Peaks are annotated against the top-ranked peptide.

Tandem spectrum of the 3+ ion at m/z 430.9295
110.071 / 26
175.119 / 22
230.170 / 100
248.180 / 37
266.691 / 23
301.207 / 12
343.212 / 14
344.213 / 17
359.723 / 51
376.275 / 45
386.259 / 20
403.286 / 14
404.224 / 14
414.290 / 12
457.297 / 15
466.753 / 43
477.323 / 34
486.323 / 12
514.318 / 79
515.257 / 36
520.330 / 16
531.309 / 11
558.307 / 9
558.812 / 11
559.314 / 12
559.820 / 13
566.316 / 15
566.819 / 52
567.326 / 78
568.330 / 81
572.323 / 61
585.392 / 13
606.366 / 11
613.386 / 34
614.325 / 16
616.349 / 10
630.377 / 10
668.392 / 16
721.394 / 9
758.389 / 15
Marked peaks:
230.170: intact tag
301.207: b1
343.212: b4^2
376.275: y1
414.290: b2
477.323: y2
606.366: y3
668.392: b4-17
721.394: y4
Proposed peptides:
1) [+229.1629]-ALRDETK[+229.1629]	90%
Error: -3.3 ppm
Matched intensity: 23%
Protein match: Putative TATA binding protein interacting protein (CTHT_0027780, G0S784)
Taxon: Chaetomium thermophilum
Order not shown by the fragments: none

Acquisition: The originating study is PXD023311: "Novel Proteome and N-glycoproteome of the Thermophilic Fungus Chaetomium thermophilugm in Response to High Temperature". Sample organism: Thermochaetoides thermophila. Experimental condition: strain: CGMCC 3.17990; material: mycelium; medium: CCM medium; time: 3 days growth; temperature: 30, 50 and 55 °C mixed in one TMT set; fraction: 16. Digest: trypsin. Instrument: Q Exactive Plus; fragmentation: HCD.